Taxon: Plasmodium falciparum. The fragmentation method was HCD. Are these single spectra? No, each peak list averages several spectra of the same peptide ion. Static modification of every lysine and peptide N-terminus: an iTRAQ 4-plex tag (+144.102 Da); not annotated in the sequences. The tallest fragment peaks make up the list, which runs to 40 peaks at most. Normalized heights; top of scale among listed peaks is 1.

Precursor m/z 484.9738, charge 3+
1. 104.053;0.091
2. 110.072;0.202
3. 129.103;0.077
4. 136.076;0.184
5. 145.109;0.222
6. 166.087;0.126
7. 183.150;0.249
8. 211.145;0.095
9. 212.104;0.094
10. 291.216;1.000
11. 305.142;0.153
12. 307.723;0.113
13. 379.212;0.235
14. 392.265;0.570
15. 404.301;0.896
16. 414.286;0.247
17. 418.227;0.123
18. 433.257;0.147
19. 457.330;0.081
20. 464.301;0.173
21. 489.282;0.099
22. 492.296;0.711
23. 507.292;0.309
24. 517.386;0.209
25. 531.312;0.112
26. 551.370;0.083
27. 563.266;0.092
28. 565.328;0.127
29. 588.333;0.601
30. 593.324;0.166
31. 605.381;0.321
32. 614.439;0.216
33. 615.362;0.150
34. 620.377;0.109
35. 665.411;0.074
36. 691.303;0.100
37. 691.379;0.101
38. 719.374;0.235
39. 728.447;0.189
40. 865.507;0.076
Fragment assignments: y(1) 291.216 | y(2) 404.301 | b(3) 492.296 | b(4) 605.381 | internal PI-CO 183.150 | b(2) 379.212 | intact tag 145.109 | y(4) 614.439 | y(3) 517.386 | immonium Y 136.076 | a(3) 464.301 | y(4) 2+ 307.723 | internal PI 211.145
Top hit: YALIFSPILK, 99%
Share of listed intensity explained: 50%; Order not shown by the fragments: Y1-A2, F5-S6